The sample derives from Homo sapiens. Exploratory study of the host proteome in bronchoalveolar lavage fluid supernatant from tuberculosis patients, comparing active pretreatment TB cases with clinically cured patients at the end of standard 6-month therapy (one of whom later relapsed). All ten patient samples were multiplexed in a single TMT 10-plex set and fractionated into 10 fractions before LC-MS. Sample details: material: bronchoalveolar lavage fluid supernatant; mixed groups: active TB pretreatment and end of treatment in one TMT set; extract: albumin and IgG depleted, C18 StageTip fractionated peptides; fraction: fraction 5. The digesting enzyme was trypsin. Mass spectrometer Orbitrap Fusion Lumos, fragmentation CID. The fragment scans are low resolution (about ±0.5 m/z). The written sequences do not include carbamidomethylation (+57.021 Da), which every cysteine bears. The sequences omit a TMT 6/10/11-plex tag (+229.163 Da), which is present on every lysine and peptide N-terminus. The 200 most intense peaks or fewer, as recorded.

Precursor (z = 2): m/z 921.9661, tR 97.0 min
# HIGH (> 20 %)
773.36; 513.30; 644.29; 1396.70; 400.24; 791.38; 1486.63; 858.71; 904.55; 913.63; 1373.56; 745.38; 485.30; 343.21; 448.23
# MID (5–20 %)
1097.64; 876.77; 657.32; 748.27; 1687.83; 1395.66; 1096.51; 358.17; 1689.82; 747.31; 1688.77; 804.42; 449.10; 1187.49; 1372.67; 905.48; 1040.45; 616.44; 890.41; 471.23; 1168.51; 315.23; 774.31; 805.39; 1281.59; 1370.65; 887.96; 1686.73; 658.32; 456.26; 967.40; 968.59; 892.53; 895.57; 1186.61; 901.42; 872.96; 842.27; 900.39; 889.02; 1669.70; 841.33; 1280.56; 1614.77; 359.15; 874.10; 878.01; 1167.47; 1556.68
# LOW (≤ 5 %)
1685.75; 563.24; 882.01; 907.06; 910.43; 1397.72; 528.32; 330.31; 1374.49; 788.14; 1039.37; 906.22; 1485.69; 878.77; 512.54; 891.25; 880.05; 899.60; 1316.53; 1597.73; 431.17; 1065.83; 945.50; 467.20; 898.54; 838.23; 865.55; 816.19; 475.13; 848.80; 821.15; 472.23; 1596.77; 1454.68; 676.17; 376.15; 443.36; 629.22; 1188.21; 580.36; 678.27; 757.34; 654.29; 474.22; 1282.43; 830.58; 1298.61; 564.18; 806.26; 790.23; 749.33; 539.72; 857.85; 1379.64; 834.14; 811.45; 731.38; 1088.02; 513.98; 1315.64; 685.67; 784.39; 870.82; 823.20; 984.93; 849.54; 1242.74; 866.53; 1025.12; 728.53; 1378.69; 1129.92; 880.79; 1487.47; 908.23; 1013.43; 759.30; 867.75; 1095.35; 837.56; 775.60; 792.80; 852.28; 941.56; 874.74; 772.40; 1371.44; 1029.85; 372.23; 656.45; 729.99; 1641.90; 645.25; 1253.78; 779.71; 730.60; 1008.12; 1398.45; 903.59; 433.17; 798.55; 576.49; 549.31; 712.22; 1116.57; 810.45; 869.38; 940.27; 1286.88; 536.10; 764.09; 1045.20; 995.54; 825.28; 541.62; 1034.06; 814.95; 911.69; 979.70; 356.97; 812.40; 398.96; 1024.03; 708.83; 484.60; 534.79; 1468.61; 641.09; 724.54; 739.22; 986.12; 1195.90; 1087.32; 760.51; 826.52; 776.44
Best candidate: QLGEFYEALDCLR (high)
Modifications: only the fixed ones
Precursor error: -0.4 ppm
Bonds covered: 10 of 12
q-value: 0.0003
Protein match: Alpha-1-acid glycoprotein 1 (ORM1, P02763)
Position in protein: 155-167
Species: Homo sapiens
Order not fixed by the main ion series: C11-R13
Annotation:
358.17  b1
431.17  y3-NH3
443.36  a2
448.23  y3
471.23  b2
472.23  b2 13C
528.32  b3
563.24  y4
657.32  b4
747.31  y6
804.42  b5
805.39  b5 13C
967.40  b6
1039.37  y8
1096.51  b7
1167.47  b8
1168.51  y9-H2O
1186.61  y9
1280.56  b9
1315.64  y10
1372.67  y11
1378.69  b10-NH3
1395.66  b10
1485.69  y12